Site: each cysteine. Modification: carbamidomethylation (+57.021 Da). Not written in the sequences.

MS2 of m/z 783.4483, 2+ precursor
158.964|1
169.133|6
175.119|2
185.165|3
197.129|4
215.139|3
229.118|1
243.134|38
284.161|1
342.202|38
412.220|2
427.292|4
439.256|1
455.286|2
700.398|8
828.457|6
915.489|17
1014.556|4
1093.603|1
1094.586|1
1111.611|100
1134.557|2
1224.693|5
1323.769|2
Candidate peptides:
1. LEVIPVSGAPLSVER: very strong
Modified residues: none | Monoisotopic mass: 1564.8825 Da | Precursor mass error: -0.3 ppm | Bond coverage: 8 of 14 | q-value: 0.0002 | Protein's organism: Nitrososphaera viennensis | Order not shown by the fragments: L1-E2, G8-A9, P10-E14
Marked peaks: 1111.611 y(11), 342.202 b(3), 243.134 b(2), 915.489 y(9), 700.398 y(6), 828.457 y(8), 169.133 int. PV-28, 1224.693 y(12), 1014.556 y(10), 197.129 int. PV, 427.292 a(4), 215.139 a(2), 455.286 b(4), 175.119 y(1), 412.220 int. PVSGA, 1323.769 y(13), 284.161 int. PVS, 229.118 int. EV, 1094.586 y(11)-17, 1093.603 y(11)-18, 439.256 int. EVIP

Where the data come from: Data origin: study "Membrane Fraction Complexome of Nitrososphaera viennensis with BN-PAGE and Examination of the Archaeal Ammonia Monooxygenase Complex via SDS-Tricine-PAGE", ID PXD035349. Species sampled: Nitrososphaera viennensis EN76. Experimental condition: strain: EN76; material: membrane fraction; medium: freshwater medium with ammonium chloride and pyruvate; setting: continuous bioreactor culture; extract: n-dodecyl-beta-D-maltoside solubilised membrane proteins, gel bands. Proteolysis was carried out with trypsin. Recorded on Q Exactive HF. The software merged each recognised isotope cluster into one peak at charge 1.